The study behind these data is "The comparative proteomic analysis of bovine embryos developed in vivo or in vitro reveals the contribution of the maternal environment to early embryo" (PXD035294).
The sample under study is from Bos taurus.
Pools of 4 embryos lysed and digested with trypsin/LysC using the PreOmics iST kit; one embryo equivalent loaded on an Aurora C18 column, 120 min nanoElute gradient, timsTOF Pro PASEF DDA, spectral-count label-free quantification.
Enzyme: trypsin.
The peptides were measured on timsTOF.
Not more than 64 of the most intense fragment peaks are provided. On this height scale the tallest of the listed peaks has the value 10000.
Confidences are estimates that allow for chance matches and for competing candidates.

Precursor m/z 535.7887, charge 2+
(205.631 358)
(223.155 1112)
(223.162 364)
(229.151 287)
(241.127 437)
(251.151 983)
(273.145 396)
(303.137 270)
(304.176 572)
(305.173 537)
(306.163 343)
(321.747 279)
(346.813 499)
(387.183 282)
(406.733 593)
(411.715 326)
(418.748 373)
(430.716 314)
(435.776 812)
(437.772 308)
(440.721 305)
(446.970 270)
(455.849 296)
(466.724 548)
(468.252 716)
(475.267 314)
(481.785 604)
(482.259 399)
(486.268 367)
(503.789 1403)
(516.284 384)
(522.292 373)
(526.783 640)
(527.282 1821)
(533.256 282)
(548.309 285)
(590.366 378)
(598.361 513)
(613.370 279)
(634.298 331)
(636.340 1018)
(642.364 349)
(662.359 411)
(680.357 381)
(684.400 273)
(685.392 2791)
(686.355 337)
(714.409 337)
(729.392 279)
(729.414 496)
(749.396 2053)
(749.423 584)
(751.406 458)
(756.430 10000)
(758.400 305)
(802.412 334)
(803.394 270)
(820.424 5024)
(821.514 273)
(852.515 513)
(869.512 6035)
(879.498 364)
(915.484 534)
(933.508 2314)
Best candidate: HLASLNLM[Oxidation]R, 99%
Formula: C45H79N15O13S
Matched intensity: 65%
Source protein: NACHT, LRR and PYD domains-containing protein 5 (NLRP5, Q647I9)
Position in protein: 1021-1029
Organism: Bos taurus
Fragment assignments:
| m/z | ion |
|---|---|
| 756.430 | y7-CH4SO |
| 869.512 | y8-CH4SO |
| 820.424 | y7 |
| 685.392 | y6-CH4SO |
| 933.508 | y8 |
| 749.396 | y6 |
| 503.789 | p-CH4SO 2+ |
| 223.155 | a2 |
| 636.340 | b6 |
| 251.151 | b2 |
| 526.783 | p-H2O 2+ |
| 749.423 | b7 |
| 304.176 | b3-H2O |
| 598.361 | y5-CH4SO |
| 662.359 | y5 |
| 522.292 | b5 |
| 802.412 | y7-H2O |
| 803.394 | y7-NH3 |